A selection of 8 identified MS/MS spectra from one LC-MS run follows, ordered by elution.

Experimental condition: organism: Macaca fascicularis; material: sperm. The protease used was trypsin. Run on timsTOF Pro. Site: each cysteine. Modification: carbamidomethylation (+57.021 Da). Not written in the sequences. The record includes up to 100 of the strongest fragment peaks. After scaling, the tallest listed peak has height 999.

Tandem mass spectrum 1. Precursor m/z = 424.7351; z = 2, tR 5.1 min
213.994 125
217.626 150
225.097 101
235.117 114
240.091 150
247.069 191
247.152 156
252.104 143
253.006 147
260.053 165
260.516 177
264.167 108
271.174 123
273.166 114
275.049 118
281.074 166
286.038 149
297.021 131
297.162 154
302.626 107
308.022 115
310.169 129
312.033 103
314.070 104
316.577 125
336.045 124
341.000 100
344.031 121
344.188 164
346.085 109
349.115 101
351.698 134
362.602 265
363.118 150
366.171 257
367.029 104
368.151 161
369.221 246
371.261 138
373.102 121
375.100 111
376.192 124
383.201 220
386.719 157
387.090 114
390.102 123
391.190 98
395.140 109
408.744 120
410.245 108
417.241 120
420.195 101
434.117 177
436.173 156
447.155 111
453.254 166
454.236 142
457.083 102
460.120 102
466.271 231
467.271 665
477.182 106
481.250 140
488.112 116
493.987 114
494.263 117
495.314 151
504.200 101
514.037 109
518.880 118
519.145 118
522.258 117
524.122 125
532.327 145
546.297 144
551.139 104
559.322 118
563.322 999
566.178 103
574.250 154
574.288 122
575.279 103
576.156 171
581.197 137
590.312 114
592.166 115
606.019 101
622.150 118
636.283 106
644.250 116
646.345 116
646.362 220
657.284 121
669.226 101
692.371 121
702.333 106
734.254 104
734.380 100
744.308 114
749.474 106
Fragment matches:
| m/z | ion |
|---|---|
| 563.322 | y(5) |
| 366.171 | b(3)-NH3 |
| 369.221 | y(3) |
| 466.271 | y(4) |
| 383.201 | b(3) |
| 546.297 | y(5)-NH3 |
| 692.371 | y(6) |
Match: REPPPPR (0.95)

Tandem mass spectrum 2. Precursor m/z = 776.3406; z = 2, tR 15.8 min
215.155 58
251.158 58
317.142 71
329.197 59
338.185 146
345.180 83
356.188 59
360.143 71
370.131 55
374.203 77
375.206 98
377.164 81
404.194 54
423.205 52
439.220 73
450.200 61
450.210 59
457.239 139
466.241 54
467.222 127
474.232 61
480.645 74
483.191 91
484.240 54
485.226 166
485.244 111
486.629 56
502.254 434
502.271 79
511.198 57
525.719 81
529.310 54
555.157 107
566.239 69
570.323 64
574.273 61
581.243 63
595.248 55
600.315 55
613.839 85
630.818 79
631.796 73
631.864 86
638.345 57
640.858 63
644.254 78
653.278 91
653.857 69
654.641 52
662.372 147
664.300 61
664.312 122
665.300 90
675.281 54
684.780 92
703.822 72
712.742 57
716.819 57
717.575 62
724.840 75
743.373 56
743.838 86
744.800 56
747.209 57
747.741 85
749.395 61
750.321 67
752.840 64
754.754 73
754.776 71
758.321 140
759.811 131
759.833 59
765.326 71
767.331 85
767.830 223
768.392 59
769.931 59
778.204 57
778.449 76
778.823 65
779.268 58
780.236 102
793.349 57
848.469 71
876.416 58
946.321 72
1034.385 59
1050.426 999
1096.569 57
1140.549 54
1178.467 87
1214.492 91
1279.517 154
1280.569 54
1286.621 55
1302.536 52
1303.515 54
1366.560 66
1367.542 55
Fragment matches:
| m/z | ion |
|---|---|
| 1050.426 | y(7) |
| 502.254 | b(5) |
| 767.830 | p-NH3++ |
| 1279.517 | y(9) |
| 338.185 | y(2) |
| 664.312 | y(4) |
| 485.244 | b(5)-NH3 |
| 1214.492 | b(10) |
| 1178.467 | y(8) |
| 767.331 | p-H2O++ |
| 525.719 | y(7)++ |
| 374.203 | b(4) |
| 317.142 | int STQ |
| 1366.560 | y(10) |
| 581.243 | y(8)-NH3++ |
| 356.188 | b(4)-H2O |
| 793.349 | y(5) |
| 484.240 | b(5)-H2O |
| 675.281 | y(10)-NH3++ |
Match: GKSTQPCEYYYR (0.99)

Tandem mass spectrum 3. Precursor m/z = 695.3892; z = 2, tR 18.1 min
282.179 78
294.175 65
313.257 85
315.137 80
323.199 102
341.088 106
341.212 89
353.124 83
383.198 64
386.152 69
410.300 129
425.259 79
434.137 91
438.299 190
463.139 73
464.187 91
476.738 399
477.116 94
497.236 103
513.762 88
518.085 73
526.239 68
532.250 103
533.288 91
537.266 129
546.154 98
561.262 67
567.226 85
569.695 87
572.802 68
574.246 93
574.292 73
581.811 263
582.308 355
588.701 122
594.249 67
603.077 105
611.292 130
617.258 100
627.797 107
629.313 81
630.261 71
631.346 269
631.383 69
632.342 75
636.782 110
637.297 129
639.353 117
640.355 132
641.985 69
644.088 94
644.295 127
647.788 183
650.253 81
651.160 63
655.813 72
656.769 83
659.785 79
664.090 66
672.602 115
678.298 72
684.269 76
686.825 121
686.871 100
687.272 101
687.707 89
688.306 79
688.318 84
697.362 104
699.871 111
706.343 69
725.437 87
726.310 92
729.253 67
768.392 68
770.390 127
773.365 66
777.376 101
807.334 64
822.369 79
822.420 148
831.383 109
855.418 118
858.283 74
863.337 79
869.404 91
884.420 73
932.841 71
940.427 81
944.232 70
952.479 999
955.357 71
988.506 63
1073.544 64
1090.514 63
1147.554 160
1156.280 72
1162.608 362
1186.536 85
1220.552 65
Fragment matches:
| m/z | ion |
|---|---|
| 952.479 | y(9) |
| 476.738 | y(9)++ |
| 1162.608 | y(11) |
| 582.308 | y(11)++ 13C |
| 631.346 | y(12)++ |
| 581.811 | y(11)++ |
| 438.299 | b(4) |
| 855.418 | y(8) |
| 639.353 | y(6) |
| 686.871 | p-NH3++ |
| 533.288 | y(10)++ |
| 768.392 | y(7) |
| 572.802 | y(11)-H2O++ |
Match: KVPLPSEPVNPGR (0.99)

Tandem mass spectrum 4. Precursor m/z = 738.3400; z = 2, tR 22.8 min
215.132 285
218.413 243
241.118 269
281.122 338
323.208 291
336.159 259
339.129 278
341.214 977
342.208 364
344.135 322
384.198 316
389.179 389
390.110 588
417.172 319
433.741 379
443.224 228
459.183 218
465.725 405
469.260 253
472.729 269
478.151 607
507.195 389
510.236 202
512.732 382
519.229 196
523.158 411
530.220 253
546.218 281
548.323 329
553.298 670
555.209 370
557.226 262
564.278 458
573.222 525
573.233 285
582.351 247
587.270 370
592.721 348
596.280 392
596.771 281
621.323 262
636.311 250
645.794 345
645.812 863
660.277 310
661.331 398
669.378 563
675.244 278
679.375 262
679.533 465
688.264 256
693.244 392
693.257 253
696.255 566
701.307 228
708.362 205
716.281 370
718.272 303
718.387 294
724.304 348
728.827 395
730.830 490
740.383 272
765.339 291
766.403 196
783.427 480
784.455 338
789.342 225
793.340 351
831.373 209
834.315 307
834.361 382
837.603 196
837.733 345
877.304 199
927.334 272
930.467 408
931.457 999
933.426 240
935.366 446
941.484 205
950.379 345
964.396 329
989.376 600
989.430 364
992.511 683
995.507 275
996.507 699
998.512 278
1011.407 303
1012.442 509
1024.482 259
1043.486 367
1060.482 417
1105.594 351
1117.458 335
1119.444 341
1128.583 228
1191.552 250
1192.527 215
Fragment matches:
| m/z | ion |
|---|---|
| 341.214 | y(3) |
| 989.376 | b(9)-H2O |
| 669.378 | y(6) |
| 783.427 | y(7) |
| 930.467 | y(8) |
| 389.179 | a(4) |
| 587.270 | y(10)-NH3++ |
| 1117.458 | b(10)-H2O |
| 417.172 | b(4) |
| 546.218 | b(5) |
| 675.244 | b(6)-H2O |
| 995.507 | y(9)-CH4SO |
| 693.257 | b(6) |
| 636.311 | y(11)-H2O++ |
| 582.351 | y(5) |
| 877.304 | b(8)-NH3 |
| 766.403 | y(7)-NH3 |
Match: DAVMEM[+15.9949]NSIQPPK (0.90)

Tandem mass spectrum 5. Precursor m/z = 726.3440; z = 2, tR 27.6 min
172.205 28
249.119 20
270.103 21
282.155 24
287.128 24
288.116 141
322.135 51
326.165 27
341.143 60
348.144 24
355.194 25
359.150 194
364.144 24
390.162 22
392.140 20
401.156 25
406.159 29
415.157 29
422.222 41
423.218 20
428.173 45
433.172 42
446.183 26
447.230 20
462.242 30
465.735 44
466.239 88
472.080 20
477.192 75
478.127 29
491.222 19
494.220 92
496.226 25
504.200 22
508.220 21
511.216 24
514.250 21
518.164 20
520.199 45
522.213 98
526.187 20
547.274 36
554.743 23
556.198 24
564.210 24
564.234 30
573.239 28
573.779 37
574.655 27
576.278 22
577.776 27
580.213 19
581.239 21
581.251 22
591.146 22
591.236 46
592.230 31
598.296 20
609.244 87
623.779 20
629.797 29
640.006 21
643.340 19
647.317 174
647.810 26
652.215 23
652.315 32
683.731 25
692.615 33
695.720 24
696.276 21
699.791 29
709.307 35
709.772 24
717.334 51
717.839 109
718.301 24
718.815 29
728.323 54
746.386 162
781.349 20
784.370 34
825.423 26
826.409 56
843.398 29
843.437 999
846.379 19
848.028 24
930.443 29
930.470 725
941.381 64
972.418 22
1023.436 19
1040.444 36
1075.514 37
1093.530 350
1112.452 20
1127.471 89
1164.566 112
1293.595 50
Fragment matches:
| m/z | ion |
|---|---|
| 843.437 | y(7) |
| 930.470 | y(8) |
| 1093.530 | y(9) |
| 359.150 | b(4) |
| 647.317 | y(5) |
| 746.386 | y(6) |
| 288.116 | b(3) |
| 1164.566 | y(10) |
| 522.213 | b(5) |
| 494.220 | a(5) |
| 609.244 | b(6) |
| 341.143 | b(4)-H2O |
| 826.409 | y(7)-NH3 |
| 322.135 | int AYS |
| 717.334 | p-H2O++ |
| 1293.595 | y(11) |
| 591.236 | b(6)-H2O |
| 465.735 | y(8)++ |
| 422.222 | y(7)++ |
| 573.779 | y(10)-H2O++ |
| 1075.514 | y(9)-H2O |
| 547.274 | y(9)++ |
| 462.242 | y(3) |
| 825.423 | y(7)-H2O |
| 355.194 | int SPVA |
| 364.144 | int EAY |
| 504.200 | b(5)-H2O |
| 576.278 | y(4) |
| 581.251 | a(6) |
| 270.103 | b(3)-H2O |
Match: SAEAYSPVANTWR (0.99)

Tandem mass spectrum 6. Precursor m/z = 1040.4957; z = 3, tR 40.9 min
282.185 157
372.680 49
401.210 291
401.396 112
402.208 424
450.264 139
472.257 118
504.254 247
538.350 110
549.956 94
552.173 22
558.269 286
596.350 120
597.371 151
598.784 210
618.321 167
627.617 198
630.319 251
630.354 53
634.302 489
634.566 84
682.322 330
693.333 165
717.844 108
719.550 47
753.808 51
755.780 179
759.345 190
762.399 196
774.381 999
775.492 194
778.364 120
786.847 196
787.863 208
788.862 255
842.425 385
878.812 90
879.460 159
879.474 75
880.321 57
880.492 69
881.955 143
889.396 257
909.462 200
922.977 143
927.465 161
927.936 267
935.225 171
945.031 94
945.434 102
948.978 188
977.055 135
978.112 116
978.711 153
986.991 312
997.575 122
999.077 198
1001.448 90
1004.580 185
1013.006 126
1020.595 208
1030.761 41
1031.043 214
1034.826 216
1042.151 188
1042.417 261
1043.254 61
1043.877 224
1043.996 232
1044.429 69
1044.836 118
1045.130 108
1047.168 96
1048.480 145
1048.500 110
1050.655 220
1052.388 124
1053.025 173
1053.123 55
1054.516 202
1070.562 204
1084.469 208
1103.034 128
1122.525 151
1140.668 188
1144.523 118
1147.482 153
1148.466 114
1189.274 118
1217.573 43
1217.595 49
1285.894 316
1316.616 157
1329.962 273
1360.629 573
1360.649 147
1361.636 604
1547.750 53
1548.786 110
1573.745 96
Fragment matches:
| m/z | ion |
|---|---|
| 774.381 | b(16)++ |
| 682.322 | b(14)++ |
| 986.991 | b(20)++ |
| 401.210 | y(3) |
| 630.319 | y(6) |
| 1043.996 | b(21)-NH3++ |
| 1034.826 | p-NH3+++ |
| 786.847 | y(14)++ |
| 759.345 | y(7) |
| 927.465 | y(17)++ |
| 879.460 | b(18)++ |
| 1316.616 | y(25)++ |
| 1147.482 | y(10) |
| 922.977 | b(19)++ |
| 450.264 | int PAPAL |
| 778.364 | y(14)-NH3++ |
| 472.257 | y(4) |
| 717.844 | b(15)++ |
| 1547.750 | b(16) |
Match: VPHPGGAPQPCPAPALPISQMQEESAAPER (0.85)

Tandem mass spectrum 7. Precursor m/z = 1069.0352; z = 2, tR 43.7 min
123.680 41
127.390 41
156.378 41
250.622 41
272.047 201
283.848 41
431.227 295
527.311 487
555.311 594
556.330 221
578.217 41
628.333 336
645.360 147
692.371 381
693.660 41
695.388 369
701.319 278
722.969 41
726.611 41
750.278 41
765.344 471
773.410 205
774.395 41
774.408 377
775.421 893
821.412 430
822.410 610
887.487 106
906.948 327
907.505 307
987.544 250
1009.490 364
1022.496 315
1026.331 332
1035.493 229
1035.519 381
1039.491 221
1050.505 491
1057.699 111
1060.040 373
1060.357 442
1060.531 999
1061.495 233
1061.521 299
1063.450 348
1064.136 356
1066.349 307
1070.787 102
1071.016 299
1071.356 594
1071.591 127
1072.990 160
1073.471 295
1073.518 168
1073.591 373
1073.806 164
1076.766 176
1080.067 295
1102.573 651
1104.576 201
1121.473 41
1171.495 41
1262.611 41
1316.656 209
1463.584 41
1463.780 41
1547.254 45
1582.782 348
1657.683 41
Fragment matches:
| m/z | ion |
|---|---|
| 1060.531 | p-NH3++ |
| 1102.573 | y(9) |
| 555.311 | b(5) |
| 821.412 | b(7) |
| 692.371 | b(6) |
| 1035.519 | b(9) |
| 1060.040 | p-H2O++ |
| 1582.782 | y(13) |
| 628.333 | y(5)-NH3 |
| 431.227 | y(3) |
| 987.544 | y(8) |
| 1316.656 | y(11) |
| 773.410 | y(6) |
| 645.360 | y(5) |
Match: LVNEVHEVDDTIQTLQQR (0.90)

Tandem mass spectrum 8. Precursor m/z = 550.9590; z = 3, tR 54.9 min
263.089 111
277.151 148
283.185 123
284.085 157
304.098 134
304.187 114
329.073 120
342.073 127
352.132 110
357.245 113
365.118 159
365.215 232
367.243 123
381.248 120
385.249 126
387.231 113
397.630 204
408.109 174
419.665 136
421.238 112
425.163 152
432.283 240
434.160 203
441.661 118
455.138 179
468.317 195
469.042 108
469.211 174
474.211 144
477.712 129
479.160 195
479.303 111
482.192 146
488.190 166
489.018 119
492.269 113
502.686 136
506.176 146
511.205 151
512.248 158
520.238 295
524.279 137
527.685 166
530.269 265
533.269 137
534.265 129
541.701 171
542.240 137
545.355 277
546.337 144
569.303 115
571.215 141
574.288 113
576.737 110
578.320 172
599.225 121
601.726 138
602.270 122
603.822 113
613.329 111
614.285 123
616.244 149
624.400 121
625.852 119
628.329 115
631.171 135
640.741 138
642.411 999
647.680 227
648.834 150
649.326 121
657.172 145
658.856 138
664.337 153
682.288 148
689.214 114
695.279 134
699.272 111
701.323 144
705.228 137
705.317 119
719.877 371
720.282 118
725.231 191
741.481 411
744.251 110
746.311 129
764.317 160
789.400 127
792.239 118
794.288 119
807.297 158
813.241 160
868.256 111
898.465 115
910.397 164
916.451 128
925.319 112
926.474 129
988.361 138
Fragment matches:
| m/z | ion |
|---|---|
| 642.411 | y(6) |
| 741.481 | y(7) |
| 545.355 | y(5) |
| 432.283 | y(4) |
| 910.397 | b(8) |
| 764.317 | b(7)-H2O |
| 277.151 | b(2) |
| 624.400 | y(6)-H2O |
Match: YLDMGTTQVPLATLK (0.90)